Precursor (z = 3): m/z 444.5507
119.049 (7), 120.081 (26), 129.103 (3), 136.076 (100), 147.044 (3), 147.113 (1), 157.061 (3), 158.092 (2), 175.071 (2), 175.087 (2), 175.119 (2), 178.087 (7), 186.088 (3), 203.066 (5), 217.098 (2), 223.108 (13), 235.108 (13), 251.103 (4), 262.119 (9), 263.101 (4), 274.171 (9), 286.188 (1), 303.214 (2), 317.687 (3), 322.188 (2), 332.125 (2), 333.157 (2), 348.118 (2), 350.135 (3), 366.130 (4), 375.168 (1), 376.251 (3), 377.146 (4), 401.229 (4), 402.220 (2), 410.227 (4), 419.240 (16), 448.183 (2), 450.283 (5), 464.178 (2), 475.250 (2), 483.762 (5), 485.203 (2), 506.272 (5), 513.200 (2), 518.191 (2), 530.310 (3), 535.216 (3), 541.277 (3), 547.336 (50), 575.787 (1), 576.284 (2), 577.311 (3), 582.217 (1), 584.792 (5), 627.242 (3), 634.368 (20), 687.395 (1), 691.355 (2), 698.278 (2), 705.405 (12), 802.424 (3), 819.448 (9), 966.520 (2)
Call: YSDFNASPFRK (prob. 0.99)
PTMs: none; Formula: C61H86N16O18; Precursor error: -0.2 ppm; Intensity explained: 85%; Cleavages seen: 10 of 10; Neutral mass: 1330.630 Da; Order not shown by the fragments: none
Annotated peaks:
  120.08 imm(F)
  129.10 y(1)-H2O
  136.08 imm(Y)
  147.11 y(1)
  158.09 int(NA-CO)
  175.07 int(SD-CO)
  186.09 int(NA)
  203.07 int(SD)
  223.11 a(2)
  235.11 int(DF-CO)
  251.10 b(2)
  262.12 int(FN)
  263.10 int(DF)
  274.17 y(4)^2+
  286.19 y(2)-NH3
  303.21 y(2)
  317.69 y(5)^2+
  332.13 int(SDF-H2O)
  333.16 int(FNA)
  348.12 b(3)-H2O
  350.14 int(SDF)
  366.13 b(3)
  377.15 int(DFN)
  401.23 int(PFR)
  410.23 y(7)^2+
  448.18 int(DFNA)
  450.28 y(3)
  464.18 int(SDFN)
  475.25 y(8)-NH3^2+
  483.76 y(8)^2+
  485.20 a(4)
  513.20 b(4)
  530.31 y(4)-NH3
  541.28 y(9)^2+
  547.34 y(4)
  575.79 y(10)-H2O^2+
  576.28 y(10)-NH3^2+
  584.79 y(10)^2+
  627.24 b(5)
  634.37 y(5)
  687.40 y(6)-H2O
  698.28 b(6)
  705.41 y(6)
  802.42 y(7)-NH3
  819.45 y(7)
  966.52 y(8)

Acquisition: Sample details: run type: standard. The fragments were produced by HCD. These are synthetic peptides, not a digest.